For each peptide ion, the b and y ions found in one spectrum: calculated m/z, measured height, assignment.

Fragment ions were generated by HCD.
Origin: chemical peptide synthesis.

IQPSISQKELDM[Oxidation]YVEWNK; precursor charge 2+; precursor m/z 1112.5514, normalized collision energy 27
242.150  20 = b2
261.156  9 = y2
447.235  14 = y3
576.278  14 = y4
675.346  2 = y5
838.409  2 = y6
889.438  2 = b15++
985.445  11 = y7
991.980  100 = y16++
1011.547  2 = b9
1100.472  5 = y8
1124.631  5 = b10
1213.556  5 = y9
1239.658  9 = b11
1342.598  7 = y10
1470.693  5 = y11
1685.784  5 = y13
1777.868  2 = b15
1982.953  7 = y16

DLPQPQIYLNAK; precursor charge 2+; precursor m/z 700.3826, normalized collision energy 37
147.113  9 = y1
218.150  12 = y2
229.118  6 = b2
326.171  3 = b3
332.193  21 = y3
445.277  18 = y4
473.771  12 = y8++
608.340  35 = y5
721.424  20 = y6
849.483  8 = y7
946.536  100 = y8
1171.647  5 = y10

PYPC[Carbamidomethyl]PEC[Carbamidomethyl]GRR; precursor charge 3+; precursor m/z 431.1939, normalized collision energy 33
175.119  11 = y1
261.123  8 = b2
274.640  3 = y4++
387.687  31 = y6++
467.703  25 = y7++
516.229  100 = y8++
548.272  3 = y4
597.761  14 = y9++
677.315  1 = y5
774.368  13 = y6
934.398  2 = y7

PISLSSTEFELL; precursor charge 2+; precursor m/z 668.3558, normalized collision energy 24
132.102  23 = y1
211.144  3 = b2
245.186  56 = y2
298.176  4 = b3
374.229  4 = y3
411.260  3 = b4
498.292  6 = b5
521.297  5 = y4
585.324  5 = b6
650.340  7 = y5
686.372  3 = b7
815.415  35 = b8
925.451  1 = y8
962.483  19 = b9
1091.526  100 = b10
1204.610  13 = b11

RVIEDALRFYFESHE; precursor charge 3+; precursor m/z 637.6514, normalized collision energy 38
148.060  12 = y1
285.119  51 = y2
342.687  1 = b6++
369.261  5 = b3
372.151  18 = y3
399.229  2 = b7++
477.280  18 = b8++
498.303  12 = b4
501.194  5 = y4
550.814  11 = b9++
613.330  63 = b5
632.346  29 = b10++
648.262  6 = y5
649.812  9 = y10++
684.367  19 = b6
705.880  33 = b11++
707.325  2 = y11++
770.401  100 = b12++
797.452  6 = b7
811.326  4 = y6
813.917  68 = b13++
958.394  4 = y7

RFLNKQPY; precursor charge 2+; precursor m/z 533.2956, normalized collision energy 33
182.081  7 = y1
279.134  100 = y2
304.177  1 = b2
394.232  11 = b6++
417.261  4 = b3
442.759  6 = b7++
531.304  10 = b4
659.399  30 = b5
787.457  45 = b6

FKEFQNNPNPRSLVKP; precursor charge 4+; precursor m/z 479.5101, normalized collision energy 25
116.071  17 = y1
244.166  4 = y2
276.171  5 = b2
336.538  30 = y9+++
340.674  4 = b5++
374.552  1 = y10+++
397.695  6 = b6++
398.756  9 = y7++
405.213  3 = b3
454.717  9 = b7++
455.777  7 = y8++
504.303  100 = y9++
552.282  4 = b4
561.325  13 = y10++
589.988  5 = y15+++
618.346  15 = y11++
680.340  5 = b5
794.383  8 = b6
796.504  2 = y7
836.434  2 = b14++
908.426  2 = b7

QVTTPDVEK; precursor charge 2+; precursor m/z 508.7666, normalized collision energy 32
147.113  15 = y1
228.134  10 = b2
276.155  11 = y2
294.155  9 = y5++
329.182  1 = b3
344.679  3 = y6++
375.224  17 = y3
490.251  5 = y4
587.304  100 = y5
688.351  19 = y6
789.399  57 = y7
888.467  4 = y8

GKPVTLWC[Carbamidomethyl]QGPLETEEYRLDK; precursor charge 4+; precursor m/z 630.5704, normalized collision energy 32
147.113  29 = y1
186.124  44 = b2
242.150  7 = b5++
262.140  10 = y2
283.176  2 = b3
347.698  4 = y5++
375.224  5 = y3
382.245  11 = b4
391.732  4 = b7++
464.905  17 = y11+++
483.293  6 = b5
527.264  21 = y8++
531.325  7 = y4
535.776  3 = b9++
564.287  3 = b10++
579.942  5 = y14+++
591.786  19 = y9++
596.377  32 = b6
648.328  19 = y10++
694.388  14 = y5
696.854  68 = y11++
725.365  100 = y12++
782.456  13 = b7
789.394  17 = y13++
823.431  19 = y6
869.409  34 = y14++
942.487  7 = b8
952.473  18 = y7
962.449  11 = y15++
1053.521  41 = y8
1069.515  4 = y17++
1070.545  7 = b9
1182.564  20 = y9
1392.701  6 = y11
1449.722  8 = y12

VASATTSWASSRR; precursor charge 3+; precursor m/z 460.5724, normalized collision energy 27
171.113  10 = b2
175.119  1 = y1
475.744  3 = y8++
526.268  10 = y9++
561.786  9 = y10++
605.302  100 = y11++
640.821  47 = y12++

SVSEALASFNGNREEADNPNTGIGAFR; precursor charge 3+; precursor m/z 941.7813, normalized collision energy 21
175.119  4 = y1
187.108  16 = b2
274.140  4 = b3
322.187  4 = y2
403.182  4 = b4
450.246  24 = y4
466.751  36 = y9++
474.219  20 = b5
523.773  12 = y10++
587.304  16 = b6
620.352  12 = y6
658.341  16 = b7
721.399  8 = y7
745.373  8 = b8
796.371  12 = b15++
823.898  4 = y15++
831.890  8 = b16++
835.442  8 = y8
880.919  8 = y16++
889.403  12 = b17++
909.430  24 = y17++
932.495  56 = y9
946.424  24 = b18++
966.451  28 = y18++
1039.986  40 = y19++
1046.538  16 = y10
1083.502  100 = y20++
1102.496  8 = b21++
1119.020  100 = y21++
1161.565  8 = y11
1175.562  44 = y22++
1187.549  4 = b23++
1211.081  28 = y23++
1232.602  8 = y12
1275.602  8 = y24++
1319.118  28 = y25++
1891.842  4 = b18

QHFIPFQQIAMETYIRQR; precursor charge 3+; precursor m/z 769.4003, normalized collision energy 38
175.119  24 = y1
266.125  20 = b2
303.178  4 = y2
413.193  19 = b3
459.279  3 = y3
640.843  2 = y10++
704.872  2 = y11++
768.901  17 = y12++
836.474  7 = y6
842.435  11 = y13++
890.962  100 = y14++
947.504  14 = y15++
965.516  8 = y7
1021.038  21 = y16++
1096.557  4 = y8
1167.594  8 = y9
1280.678  3 = y10

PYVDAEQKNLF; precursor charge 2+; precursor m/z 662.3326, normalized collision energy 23
166.086  12 = y1
261.123  50 = b2
279.170  12 = y2
360.192  25 = b3
475.219  19 = b4
521.308  12 = y4
523.251  44 = b9++
546.256  12 = b5
579.793  100 = b10++
649.367  12 = y5
675.298  19 = b6
778.409  12 = y6
803.357  12 = b7
849.446  12 = y7
931.452  19 = b8
964.473  31 = y8
1045.495  19 = b9
1063.542  38 = y9
1158.579  6 = b10
1226.605  6 = y10

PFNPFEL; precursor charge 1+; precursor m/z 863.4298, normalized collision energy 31
245.128  64 = b2
261.145  5 = y2
359.171  100 = b3
408.213  6 = y3
456.224  13 = b4
505.266  57 = y4
603.293  5 = b5
619.309  10 = y5
732.335  12 = b6